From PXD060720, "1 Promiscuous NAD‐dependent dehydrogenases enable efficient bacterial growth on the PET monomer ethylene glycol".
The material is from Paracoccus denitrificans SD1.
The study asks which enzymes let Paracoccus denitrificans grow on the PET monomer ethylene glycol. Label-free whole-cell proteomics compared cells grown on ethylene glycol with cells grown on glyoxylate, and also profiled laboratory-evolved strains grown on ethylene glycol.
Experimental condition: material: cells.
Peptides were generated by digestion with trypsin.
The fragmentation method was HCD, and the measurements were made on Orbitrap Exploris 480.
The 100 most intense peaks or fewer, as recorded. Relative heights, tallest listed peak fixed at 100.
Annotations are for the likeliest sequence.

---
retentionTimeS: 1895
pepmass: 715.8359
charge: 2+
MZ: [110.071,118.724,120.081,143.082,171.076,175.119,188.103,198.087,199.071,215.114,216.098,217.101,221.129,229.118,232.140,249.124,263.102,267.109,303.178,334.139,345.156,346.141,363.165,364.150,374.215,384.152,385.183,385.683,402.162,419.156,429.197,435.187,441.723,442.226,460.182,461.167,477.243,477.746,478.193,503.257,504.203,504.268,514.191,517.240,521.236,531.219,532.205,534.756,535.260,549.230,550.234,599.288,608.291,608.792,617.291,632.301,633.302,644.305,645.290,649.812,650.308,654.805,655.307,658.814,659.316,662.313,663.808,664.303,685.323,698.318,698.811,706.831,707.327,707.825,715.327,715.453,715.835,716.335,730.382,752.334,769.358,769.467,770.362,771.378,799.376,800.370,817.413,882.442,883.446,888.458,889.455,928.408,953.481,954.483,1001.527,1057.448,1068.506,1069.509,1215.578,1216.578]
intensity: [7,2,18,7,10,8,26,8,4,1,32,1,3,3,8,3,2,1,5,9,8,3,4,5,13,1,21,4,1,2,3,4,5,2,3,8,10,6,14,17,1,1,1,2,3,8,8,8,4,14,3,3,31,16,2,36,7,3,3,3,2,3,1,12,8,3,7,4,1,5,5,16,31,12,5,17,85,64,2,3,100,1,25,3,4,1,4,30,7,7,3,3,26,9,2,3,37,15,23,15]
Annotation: 175.119: y1 +R, 232.140: y2 +G, 303.178: y3 +A, 374.215: y4 +A, 503.257: y5 +E, 632.301: y6 +E, 769.358: y7 +H, 385.183: y7^2+, 882.442: y8 +I, 441.723: y8^2+, 953.481: y9 +A, 477.243: y9^2+, 1068.506: y10 +D, 534.756: y10^2+, 1215.578: y11 +F, 608.291: y11^2+, 658.814: y12^2+ +T, 216.098: b2 +NT, 363.165: b3 +F, 478.193: b4 +D, 549.230: b5 +A, 662.313: b6 +I, 799.376: b7 +H, 928.408: b8 +E, 215.114: y2-NH3, 752.334: y7-NH3, 599.288: y11-H2O^2+, 649.812: y12-H2O^2+, 198.087: b2-H2O, 199.071: b2-NH3, 345.156: b3-H2O, 346.141: b3-NH3, 460.182: b4-H2O, 461.167: b4-NH3, 531.219: b5-H2O, 532.205: b5-NH3, 644.305: b6-H2O, 645.290: b6-NH3, 188.103: a2, 521.236: a5, 771.378: a7, 706.831: p-H2O^2+, 707.327: p-NH3^2+, 715.835: p^2+, 143.082: internal AA, 221.129: internal TF-CO, 249.124: internal TF, 263.102: internal FD, 267.109: internal HE, 334.139: internal FDA, 364.150: internal TFD, 435.187: internal TFDA, 110.071: imm. H, 120.081: imm. F, 217.101: b2 isotope, 385.683: y7^2+ isotope, 442.226: y8^2+ isotope, 477.746: y9^2+ isotope, 535.260: y10^2+ isotope, 550.234: b5 isotope, 608.792: y11^2+ isotope, 633.302: y6 isotope, 650.308: y12-H2O^2+ isotope, 659.316: y12^2+ isotope, 707.825: p-NH3^2+ isotope, 716.335: p^2+ isotope, 770.362: y7 isotope, 883.446: y8 isotope, 954.483: y9 isotope, 1069.509: y10 isotope, 1216.578: y11 isotope
Ranking:
- NTFDAIHEEAAGR (confidence 99%)
Calculated monoisotopic mass: 1429.6586 Da
Error: -0.9 ppm
Explained intensity: 90%
Bonds covered: 12 of 12
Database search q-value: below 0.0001
Species: Paracoccus denitrificans
Order not fixed by the main ion series: none